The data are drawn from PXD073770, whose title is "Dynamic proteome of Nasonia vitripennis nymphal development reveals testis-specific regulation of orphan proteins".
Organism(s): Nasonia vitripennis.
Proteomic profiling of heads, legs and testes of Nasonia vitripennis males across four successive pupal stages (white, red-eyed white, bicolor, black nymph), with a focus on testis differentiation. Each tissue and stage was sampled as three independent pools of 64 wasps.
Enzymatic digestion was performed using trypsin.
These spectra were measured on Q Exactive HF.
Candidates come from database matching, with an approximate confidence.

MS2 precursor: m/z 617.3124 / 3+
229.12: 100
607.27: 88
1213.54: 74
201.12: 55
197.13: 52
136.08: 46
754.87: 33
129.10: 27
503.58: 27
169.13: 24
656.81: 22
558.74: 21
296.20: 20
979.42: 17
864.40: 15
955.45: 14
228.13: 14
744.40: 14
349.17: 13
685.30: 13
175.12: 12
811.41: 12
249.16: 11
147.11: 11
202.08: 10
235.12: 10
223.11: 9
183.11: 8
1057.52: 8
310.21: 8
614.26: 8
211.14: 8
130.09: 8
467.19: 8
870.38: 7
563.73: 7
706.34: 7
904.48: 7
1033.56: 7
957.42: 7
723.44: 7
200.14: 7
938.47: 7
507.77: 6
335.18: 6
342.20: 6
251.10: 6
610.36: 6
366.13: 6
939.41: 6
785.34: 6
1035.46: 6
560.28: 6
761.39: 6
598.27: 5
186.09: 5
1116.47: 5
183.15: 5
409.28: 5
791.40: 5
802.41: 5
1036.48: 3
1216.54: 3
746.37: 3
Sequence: VELPVVPHDSC(+57.02)QNSLR 99%
Modifications: carbamidomethylation on C11 | Formula: C78H128N24O26S | Monoisotopic mass: 1848.9152 Da | Precursor mass error: +0.1 ppm | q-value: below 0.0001 | Species: Nasonia vitripennis | Measured neutral mass: 1848.915 Da | Stretches of unproven order: V1-E2, S10-L15
Ion assignments:
229.12: 100 (b2)
607.27: 88 (y10²⁺)
1213.54: 74 (y10)
201.12: 55 (a2)
197.13: 52 (int(PV))
136.08: 46 (unassigned)
754.87: 33 (y13²⁺)
129.10: 27 (unassigned)
503.58: 27 (y13³⁺)
169.13: 24 (int(PV-CO))
656.81: 22 (y11²⁺)
558.74: 21 (y9²⁺)
296.20: 20 (int(PVV))
979.42: 17 (y8)
864.40: 15 (y7)
955.45: 14 (unassigned)
228.13: 14 (unassigned)
744.40: 14 (unassigned)
349.17: 13 (unassigned)
685.30: 13 (unassigned)
175.12: 12 (y1)
811.41: 12 (y14²⁺)
249.16: 11 (unassigned)
147.11: 11 (unassigned)
202.08: 10 (int(NS))
235.12: 10 (int(PH))
223.11: 9 (unassigned)
183.11: 8 (unassigned)
1057.52: 8 (unassigned)
310.21: 8 (int(LPV))
614.26: 8 (unassigned)
211.14: 8 (int(LP))
130.09: 8 (unassigned)
467.19: 8 (unassigned)
870.38: 7 (unassigned)
563.73: 7 (unassigned)
706.34: 7 (y12²⁺)
904.48: 7 (unassigned)
1033.56: 7 (unassigned)
957.42: 7 (unassigned)
723.44: 7 (unassigned)
200.14: 7 (unassigned)
938.47: 7 (unassigned)
507.77: 6 (unassigned)
335.18: 6 (unassigned)
342.20: 6 (b3)
251.10: 6 (unassigned)
610.36: 6 (unassigned)
366.13: 6 (unassigned)
939.41: 6 (unassigned)
785.34: 6 (unassigned)
1035.46: 6 (unassigned)
560.28: 6 (unassigned)
761.39: 6 (unassigned)
598.27: 5 (y10-H2O²⁺)
186.09: 5 (unassigned)
1116.47: 5 (unassigned)
183.15: 5 (int(LP-CO))
409.28: 5 (int(LPVV))
791.40: 5 (unassigned)
802.41: 5 (unassigned)
1036.48: 3 (unassigned)
1216.54: 3 (unassigned)
746.37: 3 (unassigned)